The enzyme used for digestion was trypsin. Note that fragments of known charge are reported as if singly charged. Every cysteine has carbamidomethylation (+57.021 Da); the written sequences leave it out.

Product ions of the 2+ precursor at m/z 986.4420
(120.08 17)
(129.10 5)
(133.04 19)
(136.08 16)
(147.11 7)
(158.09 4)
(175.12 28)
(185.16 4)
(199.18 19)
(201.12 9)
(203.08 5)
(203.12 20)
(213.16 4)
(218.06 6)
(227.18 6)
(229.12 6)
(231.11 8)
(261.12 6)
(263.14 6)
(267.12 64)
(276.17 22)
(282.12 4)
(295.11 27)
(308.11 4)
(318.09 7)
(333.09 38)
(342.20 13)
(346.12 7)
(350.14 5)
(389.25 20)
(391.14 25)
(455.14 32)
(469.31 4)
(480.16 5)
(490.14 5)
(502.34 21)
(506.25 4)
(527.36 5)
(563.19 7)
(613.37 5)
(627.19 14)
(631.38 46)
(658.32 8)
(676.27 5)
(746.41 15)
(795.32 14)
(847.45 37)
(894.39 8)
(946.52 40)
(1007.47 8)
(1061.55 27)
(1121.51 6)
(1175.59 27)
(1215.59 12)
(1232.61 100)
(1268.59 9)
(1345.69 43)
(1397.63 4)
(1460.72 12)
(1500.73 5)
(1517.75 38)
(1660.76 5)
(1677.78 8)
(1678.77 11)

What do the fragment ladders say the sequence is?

Converting the precursor at m/z 986.4420 (2+) to neutral mass gives 1970.869 Da.

Stepping through the y ions from the C-terminus, beginning from water plus a proton (19.018):
y1 175.12: +156.10 = R
y2 276.17: +101.05 = T
y3 389.25: +113.08 = L/I
y4 502.34: +113.09 = L/I
y5 631.38: +129.04 = E
y6 746.41: +115.03 = D
y7 847.45: +101.04 = T
y8 946.52: +99.07 = V
y9 1061.55: +115.03 = D
y10 1175.59: +114.04 = N
y11 1232.61: +57.02 = G
y12 1345.69: +113.08 = L/I
y13 1460.72: +115.03 = D
y14 1517.75: +57.03 = G
y15 1677.78: +160.03 = C(+57.02)
From: last y ion; to: whole peptide (MH+); difference: 294.10 = perhaps F + M(+15.99), or M + Y (order unknown)

For the b series, read from the N-terminus and start from a proton (1.007):
b2 295.11: +294.10 = perhaps F + M(+15.99), or M + Y (order unknown)
b3 455.14: +160.03 = C(+57.02)
b5 627.19: +172.05 = perhaps D + G (order unknown)

Result: {294.10}CGDLGNDVTDELLTR, incomplete where a mass is shown. L = Leu or Ile.

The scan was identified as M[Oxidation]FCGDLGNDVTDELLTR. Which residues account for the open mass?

294.10 = M[Oxidation]F (calculated 294.104)
The peptide's calculated mass is 1970.871 Da.

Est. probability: 99%
Peak annotations:
mz,ion
120.08,imm. F
133.04,imm. C(cam)
158.09,y1-NH3
175.12,y1
199.18,int LL-CO
201.12,int VT
218.06,int CG
227.18,int LL
229.12,int DL
231.11,b2-CH4SO
267.12,a2
276.17,y2
295.11,b2
308.11,int FC
333.09,int CGD
346.12,int TDE
389.25,y3
391.14,b3-CH4SO
455.14,b3
480.16,int FCGD
502.34,y4
563.19,b5-CH4SO
613.37,y5-H2O
627.19,b5
631.38,y5
676.27,b6-CH4SO
746.41,y6
847.45,y7
946.52,y8
1061.55,y9
1175.59,y10
1215.59,y11-NH3
1232.61,y11
1345.69,y12
1460.72,y13
1500.73,y14-NH3
1517.75,y14
1660.76,y15-NH3
1677.78,y15